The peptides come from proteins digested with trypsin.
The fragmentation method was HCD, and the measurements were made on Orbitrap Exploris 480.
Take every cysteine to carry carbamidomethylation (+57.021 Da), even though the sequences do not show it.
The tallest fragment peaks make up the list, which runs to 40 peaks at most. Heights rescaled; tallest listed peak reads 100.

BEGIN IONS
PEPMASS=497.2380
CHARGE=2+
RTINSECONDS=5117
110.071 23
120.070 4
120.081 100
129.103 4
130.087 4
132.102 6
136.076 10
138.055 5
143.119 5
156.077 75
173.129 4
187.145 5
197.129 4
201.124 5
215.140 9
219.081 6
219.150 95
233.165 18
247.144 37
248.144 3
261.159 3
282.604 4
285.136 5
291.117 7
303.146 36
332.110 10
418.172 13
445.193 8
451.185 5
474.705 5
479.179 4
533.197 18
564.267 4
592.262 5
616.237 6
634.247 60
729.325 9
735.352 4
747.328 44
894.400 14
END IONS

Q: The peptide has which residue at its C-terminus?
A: H (histidine).

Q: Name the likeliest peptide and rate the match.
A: VFITDDFH (confident)

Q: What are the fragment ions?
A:
120.081 F immonium
219.150 a2
156.077 y1
634.247 y5
747.328 y6
247.144 b2
303.146 y2
110.071 H immonium
533.197 y4
233.165 int(FI-CO)
894.400 y7
418.172 y3
332.110 int(TDD)
729.325 y6-H2O
215.140 int(IT)
445.193 int(ITDD)
616.237 y5-H2O
285.136 y2-H2O
187.145 int(IT-CO)
479.179 int(TDDF)
197.129 int(IT-H2O)
261.159 int(FI)